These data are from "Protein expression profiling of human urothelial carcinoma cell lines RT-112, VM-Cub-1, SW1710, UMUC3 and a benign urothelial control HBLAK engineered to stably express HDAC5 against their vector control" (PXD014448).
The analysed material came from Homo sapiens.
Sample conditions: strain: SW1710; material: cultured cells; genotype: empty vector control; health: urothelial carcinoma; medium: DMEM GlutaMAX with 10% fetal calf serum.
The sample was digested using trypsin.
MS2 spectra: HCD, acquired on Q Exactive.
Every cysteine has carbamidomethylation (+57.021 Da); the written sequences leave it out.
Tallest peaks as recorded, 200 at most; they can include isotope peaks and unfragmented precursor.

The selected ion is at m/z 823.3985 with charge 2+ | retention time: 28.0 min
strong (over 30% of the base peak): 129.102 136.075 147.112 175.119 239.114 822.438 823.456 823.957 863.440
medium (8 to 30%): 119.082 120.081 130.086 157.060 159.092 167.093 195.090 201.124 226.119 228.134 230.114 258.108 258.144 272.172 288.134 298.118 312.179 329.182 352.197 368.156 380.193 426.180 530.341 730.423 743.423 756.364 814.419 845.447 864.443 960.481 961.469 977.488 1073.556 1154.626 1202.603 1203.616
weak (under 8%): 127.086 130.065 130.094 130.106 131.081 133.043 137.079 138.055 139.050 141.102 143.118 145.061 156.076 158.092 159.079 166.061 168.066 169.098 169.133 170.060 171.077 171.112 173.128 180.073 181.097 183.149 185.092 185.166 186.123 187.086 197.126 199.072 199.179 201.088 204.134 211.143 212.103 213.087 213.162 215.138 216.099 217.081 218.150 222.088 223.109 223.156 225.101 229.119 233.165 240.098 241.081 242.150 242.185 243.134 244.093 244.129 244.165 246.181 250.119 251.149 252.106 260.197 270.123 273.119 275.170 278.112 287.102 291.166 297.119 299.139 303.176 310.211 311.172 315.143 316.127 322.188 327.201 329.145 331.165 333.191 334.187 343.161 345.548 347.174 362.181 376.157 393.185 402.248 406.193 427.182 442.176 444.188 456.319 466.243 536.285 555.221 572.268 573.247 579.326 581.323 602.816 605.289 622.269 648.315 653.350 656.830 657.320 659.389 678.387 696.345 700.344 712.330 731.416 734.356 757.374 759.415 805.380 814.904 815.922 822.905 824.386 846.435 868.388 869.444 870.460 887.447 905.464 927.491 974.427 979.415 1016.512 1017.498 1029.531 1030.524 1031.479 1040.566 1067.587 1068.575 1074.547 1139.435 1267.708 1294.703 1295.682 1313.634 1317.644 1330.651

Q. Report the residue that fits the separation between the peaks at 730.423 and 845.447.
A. Difference 115.024, in line with aspartate (D) (residue mass 115.027).

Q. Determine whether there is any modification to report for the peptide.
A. No, none.

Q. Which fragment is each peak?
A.
y1 +R: 175.12
y2 +Q: 303.18
y3 +V: 402.25
y4 +K: 530.34
y5 +E: 659.39
y6 +A: 730.42
y7 +D: 845.45
y8 +D: 960.48
y9 +L: 1073.56
y10 +E: 1202.60
y11 +Q: 1330.65
b2 +EW: 316.13
b3 +Q: 444.19
y1-NH3: 158.09
y11-NH3: 1313.63
y11-H2O²⁺: 656.83
y11-NH3²⁺: 657.32
b2-H2O: 298.12
b3-H2O: 426.18
b4-H2O: 555.22
a2: 288.13
internal AEK-H2O: 311.17
internal AEK: 329.18
imm(W): 159.09
b3-H2O M+1: 427.18
y10 M+1: 1203.62

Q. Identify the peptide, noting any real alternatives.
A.
* EWQELDDAEKVQR - 99%

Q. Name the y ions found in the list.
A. y1, y2, y3, y4, y5, y6, y7, y8, y9, y10 and y11.